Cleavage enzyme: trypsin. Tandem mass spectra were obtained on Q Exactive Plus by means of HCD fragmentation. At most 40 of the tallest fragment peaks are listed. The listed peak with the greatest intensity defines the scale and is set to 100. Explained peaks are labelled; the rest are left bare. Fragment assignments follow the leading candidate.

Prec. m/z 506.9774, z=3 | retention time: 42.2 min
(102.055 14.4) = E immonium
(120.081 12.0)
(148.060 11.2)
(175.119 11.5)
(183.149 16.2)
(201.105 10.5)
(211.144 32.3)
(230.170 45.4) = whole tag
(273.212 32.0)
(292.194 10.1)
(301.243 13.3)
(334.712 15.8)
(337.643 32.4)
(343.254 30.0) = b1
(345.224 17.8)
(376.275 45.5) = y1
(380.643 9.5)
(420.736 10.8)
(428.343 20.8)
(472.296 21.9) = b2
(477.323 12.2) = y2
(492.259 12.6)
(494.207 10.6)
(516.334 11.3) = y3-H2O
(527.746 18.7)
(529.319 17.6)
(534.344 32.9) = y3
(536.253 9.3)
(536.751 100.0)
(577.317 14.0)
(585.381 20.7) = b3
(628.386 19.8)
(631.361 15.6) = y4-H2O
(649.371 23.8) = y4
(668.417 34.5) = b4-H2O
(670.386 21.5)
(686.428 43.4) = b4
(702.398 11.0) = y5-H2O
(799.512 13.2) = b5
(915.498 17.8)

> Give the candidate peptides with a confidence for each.
1) (+229.16)-LEITLADGTK(+229.16): confident

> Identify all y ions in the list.
y1, y2, y3 and y4.

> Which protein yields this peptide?
Efflux RND transporter periplasmic adaptor subunit (DQK91_11225, A0A6P1ZH94), residues 264 to 273 (other genes whose proteins hold it: 1).

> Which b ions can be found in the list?
b1, b2, b3, b4 and b5.

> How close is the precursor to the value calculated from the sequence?
The expected m/z is 506.9763, making the error +2.2 ppm.